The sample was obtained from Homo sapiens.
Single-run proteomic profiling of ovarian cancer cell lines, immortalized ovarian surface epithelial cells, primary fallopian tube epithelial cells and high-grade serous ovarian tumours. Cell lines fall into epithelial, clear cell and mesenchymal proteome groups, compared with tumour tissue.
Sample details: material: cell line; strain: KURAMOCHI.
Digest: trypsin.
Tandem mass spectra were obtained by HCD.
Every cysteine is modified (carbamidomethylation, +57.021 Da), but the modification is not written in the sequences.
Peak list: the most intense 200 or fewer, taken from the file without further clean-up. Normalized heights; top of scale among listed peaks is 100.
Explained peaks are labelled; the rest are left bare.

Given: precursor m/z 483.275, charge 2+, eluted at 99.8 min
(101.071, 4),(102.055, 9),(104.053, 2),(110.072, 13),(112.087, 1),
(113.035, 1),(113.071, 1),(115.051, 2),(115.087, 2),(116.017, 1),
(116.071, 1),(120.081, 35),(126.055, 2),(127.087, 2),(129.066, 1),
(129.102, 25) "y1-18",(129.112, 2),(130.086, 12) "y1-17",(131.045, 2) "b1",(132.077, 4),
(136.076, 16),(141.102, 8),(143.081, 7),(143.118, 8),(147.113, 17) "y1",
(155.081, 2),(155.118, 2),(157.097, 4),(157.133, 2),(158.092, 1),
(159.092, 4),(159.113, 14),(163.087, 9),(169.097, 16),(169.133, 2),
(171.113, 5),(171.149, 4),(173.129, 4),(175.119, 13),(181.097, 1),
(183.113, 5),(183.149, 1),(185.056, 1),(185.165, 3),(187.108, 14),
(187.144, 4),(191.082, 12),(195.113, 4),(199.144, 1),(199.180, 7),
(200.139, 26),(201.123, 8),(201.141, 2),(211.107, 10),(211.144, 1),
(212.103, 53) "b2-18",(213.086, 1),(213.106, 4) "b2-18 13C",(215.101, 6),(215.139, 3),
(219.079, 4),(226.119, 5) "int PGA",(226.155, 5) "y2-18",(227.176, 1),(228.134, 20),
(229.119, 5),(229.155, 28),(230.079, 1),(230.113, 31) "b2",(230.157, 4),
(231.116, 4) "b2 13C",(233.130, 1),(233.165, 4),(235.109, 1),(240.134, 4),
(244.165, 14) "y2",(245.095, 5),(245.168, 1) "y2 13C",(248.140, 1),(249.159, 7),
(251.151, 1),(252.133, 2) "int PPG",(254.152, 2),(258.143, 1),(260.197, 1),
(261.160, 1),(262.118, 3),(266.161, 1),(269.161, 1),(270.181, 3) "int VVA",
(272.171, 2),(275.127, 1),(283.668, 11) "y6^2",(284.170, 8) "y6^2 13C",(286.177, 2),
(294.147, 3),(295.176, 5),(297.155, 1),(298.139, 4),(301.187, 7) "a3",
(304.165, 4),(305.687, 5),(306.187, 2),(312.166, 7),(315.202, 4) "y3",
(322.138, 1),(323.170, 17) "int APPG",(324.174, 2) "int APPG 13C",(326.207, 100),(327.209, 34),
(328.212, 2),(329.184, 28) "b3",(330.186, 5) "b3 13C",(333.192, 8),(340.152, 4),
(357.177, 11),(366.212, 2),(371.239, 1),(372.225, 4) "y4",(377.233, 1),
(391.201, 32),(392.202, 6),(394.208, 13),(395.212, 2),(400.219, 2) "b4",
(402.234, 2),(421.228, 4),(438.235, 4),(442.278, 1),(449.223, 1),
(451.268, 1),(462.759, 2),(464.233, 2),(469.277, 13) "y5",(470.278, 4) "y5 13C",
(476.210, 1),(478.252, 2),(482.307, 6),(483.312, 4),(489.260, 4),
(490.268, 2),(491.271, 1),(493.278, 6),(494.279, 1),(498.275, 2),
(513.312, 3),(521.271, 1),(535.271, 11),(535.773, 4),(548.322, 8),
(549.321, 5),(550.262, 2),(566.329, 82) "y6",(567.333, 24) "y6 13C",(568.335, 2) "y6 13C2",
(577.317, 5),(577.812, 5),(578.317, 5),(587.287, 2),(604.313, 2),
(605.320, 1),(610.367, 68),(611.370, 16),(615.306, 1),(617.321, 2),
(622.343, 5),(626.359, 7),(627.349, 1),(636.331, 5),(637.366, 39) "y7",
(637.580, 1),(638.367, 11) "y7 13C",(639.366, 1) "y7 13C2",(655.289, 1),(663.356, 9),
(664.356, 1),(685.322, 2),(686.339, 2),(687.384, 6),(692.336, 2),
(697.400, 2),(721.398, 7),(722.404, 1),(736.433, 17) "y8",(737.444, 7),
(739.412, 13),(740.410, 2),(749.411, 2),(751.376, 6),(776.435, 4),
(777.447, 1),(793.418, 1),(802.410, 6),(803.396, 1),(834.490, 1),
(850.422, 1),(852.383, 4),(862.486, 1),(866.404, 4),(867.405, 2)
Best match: [Carbamyl]-SVVAPPGAPK 0.99
Share of listed intensity explained: 32%
Cleavages seen: 9 of 9
Protein match: Eukaryotic peptide chain release factor GTP-binding subunit ERF3A (GSPT1, P15170)
Protein positions: 62-71
Organism: Homo sapiens
Measured neutral mass: 964.535 Da